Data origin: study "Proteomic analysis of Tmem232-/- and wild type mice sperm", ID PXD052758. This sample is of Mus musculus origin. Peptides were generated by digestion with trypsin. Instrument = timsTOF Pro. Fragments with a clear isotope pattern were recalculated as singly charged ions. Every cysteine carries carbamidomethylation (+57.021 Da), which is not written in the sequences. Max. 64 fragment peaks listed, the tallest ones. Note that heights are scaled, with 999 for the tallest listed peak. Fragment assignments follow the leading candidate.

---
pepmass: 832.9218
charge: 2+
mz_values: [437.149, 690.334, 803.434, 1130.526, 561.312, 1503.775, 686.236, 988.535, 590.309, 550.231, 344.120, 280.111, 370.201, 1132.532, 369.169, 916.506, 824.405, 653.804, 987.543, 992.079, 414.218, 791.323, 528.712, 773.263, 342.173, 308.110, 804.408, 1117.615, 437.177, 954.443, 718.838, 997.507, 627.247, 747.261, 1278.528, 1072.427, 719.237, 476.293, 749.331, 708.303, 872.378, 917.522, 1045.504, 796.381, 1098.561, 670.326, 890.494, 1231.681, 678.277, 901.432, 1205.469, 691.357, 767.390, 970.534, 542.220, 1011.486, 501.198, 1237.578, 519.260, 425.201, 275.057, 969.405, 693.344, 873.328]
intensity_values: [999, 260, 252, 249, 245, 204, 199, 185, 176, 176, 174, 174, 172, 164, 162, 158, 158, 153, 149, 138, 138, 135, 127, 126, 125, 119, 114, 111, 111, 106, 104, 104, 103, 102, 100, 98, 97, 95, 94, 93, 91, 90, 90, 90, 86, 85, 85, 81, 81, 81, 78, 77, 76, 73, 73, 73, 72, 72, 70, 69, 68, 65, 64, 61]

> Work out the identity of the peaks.
690.334 = y_5; 803.434 = y_6; 916.506 = y_7; 987.543 = y_8; 308.110 = b_2; 437.149 = b_3; 550.231 = b_4; 749.331 = b_6; 970.534 = y_8-NH3; 1098.561 = y_9-NH3; 280.111 = a_2; 824.405 = prec-NH3 2+

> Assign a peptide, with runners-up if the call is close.
CFELQALLEEERK - 0.99

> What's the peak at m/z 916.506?
m/z 916.506 is assigned as y_7, that is, the last 7 residues (LLEEERK), charge 1+.

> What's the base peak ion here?
m/z 437.149 is due to b_3, that is, the first 3 residues (CFE), charge 1+.